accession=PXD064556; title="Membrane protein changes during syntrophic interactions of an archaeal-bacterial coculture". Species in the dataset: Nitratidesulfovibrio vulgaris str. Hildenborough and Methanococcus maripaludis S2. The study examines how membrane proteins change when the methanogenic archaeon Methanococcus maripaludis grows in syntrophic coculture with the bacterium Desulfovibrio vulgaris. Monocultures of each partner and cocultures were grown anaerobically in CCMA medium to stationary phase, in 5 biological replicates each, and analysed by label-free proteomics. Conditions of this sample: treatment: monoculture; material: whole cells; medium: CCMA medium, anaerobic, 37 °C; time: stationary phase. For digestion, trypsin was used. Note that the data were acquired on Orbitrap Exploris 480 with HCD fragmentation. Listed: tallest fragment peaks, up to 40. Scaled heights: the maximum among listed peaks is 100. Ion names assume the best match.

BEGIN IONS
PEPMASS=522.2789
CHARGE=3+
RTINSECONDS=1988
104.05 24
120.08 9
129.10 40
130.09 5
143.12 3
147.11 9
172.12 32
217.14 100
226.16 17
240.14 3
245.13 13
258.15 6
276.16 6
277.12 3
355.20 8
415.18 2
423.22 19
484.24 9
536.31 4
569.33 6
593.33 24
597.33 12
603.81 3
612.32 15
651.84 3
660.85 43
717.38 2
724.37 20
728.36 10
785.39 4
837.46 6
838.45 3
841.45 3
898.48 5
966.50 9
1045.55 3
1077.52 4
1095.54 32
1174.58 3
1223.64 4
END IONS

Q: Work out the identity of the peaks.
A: 147.11 -> y(1), 276.16 -> y(2), 423.22 -> y(3), 536.31 -> y(4), 593.33 -> y(5), 724.37 -> y(6), 837.46 -> y(7), 966.50 -> y(8), 1095.54 -> y(9), 1223.64 -> y(10), 612.32 -> y(10)^2, 660.85 -> y(11)^2, 245.13 -> b(2), 728.36 -> b(6), 841.45 -> b(7), 129.10 -> y(1)-H2O, 130.09 -> y(1)-NH3, 258.15 -> y(2)-H2O, 1077.52 -> y(9)-H2O, 603.81 -> y(10)-NH3^2, 651.84 -> y(11)-H2O^2, 217.14 -> a(2), 226.16 -> internal PK, 277.12 -> internal FE, 355.20 -> internal PKE, 484.24 -> internal PKEE, 597.33 -> internal PKEEI, 104.05 -> immonium M, 120.08 -> immonium F

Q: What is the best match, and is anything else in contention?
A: {"MIPKEEIMGIFEK": "99%"}

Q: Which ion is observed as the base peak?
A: That peak, m/z 217.14, is a(2): the first 2 residues (MI), charge 1+, minus CO.